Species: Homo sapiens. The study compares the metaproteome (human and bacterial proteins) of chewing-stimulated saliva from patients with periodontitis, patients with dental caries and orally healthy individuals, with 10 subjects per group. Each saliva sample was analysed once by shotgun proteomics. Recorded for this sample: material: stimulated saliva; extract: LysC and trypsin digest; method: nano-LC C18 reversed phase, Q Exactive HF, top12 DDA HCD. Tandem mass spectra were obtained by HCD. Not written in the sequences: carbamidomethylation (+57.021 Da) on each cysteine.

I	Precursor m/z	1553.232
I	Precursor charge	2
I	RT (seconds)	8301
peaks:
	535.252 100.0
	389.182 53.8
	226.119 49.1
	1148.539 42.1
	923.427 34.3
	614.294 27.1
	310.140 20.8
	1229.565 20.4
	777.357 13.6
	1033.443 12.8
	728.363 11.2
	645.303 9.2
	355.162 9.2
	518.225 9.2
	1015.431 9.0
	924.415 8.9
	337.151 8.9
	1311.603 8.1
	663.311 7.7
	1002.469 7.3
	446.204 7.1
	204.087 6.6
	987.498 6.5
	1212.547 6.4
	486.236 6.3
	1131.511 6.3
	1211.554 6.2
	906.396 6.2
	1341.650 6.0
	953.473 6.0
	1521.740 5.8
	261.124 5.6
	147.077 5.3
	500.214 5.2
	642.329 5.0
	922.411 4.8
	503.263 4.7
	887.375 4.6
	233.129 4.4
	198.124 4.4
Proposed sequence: FGYGYGPYQPVPEQPLYPQPYQPQYQ picked at isotope +1
Assignment confidence: strong
Modified residues: none
Calculated mass: 3103.4392 Da
Intensity explained: 88%
Bond coverage: 10 of 25
Taxon: Homo sapiens
Measured neutral mass: 3104.449 Da (M+1 peak)
Residues whose order the peaks leave open: F1-Q9, P10-V11, P12-Q14, P15-L16, P18-Q19, P20-Y21, P23-Q24
Assignments:
mz,ion
147.077,y1
198.124,int(QP-CO)
226.119,int(QP)
233.129,int(PY-CO)
261.124,int(PY)
310.140,y2
337.151,int(PEQ-H2O)
355.162,int(PEQ)
389.182,int(PYQ)
446.204,int(GPYQ)
486.236,int(PYQP)
518.225,y4-NH3
535.252,y4
614.294,int(PQPYQ)
663.311,y5
728.363,int(PEQPLY)
777.357,int(PYQPQY)
887.375,b8-H2O
906.396,y7-NH3
923.427,y7
1015.431,b9-H2O
1033.443,b9
1131.511,y9-NH3
1148.539,y9
1211.554,b11-H2O
1212.547,b11-NH3
1229.565,b11
1311.603,y10
1521.740,y12